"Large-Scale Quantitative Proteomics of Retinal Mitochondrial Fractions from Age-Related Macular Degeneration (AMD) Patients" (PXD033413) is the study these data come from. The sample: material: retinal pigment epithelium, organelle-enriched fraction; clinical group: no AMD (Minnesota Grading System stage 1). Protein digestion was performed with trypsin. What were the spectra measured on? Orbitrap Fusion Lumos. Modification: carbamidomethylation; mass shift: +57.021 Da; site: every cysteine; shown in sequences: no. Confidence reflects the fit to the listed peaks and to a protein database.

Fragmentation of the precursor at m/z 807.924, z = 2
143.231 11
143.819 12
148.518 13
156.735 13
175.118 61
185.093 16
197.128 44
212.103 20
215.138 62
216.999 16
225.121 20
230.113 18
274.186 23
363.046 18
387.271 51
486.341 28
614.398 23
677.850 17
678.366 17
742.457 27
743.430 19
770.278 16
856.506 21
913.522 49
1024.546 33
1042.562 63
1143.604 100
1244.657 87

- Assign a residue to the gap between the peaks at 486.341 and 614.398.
  Difference 128.057, in line with glutamine (Q) (residue mass 128.059).

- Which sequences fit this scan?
  EIQTTT(+27.99)GNQQVLVR - fairly high

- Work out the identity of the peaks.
  y1 = 175.118, y2 = 274.186, y3 = 387.271, y4 = 486.341, y5 = 614.398, y6 = 742.457, y7 = 856.506, y8 = 913.522, y9 = 1042.562, y10 = 1143.604, y11 = 1244.657, y9-18 = 1024.546, y12-18^2 = 677.850, b2-18 = 225.121, a2 = 215.138, int QT-18 = 212.103, int QT = 230.113

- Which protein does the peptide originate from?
  Retinol dehydrogenase 11 (RDH11, Q8TC12), residues 84 to 97.

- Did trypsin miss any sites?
  No missed cleavages.

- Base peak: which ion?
  m/z 1143.604, ion y10, the last 10 residues (TTGNQQVLVR), charge 1+.

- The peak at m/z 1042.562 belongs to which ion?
  Peak at m/z 1042.562, assigned y9: the last 9 residues (TGNQQVLVR), charge 1+.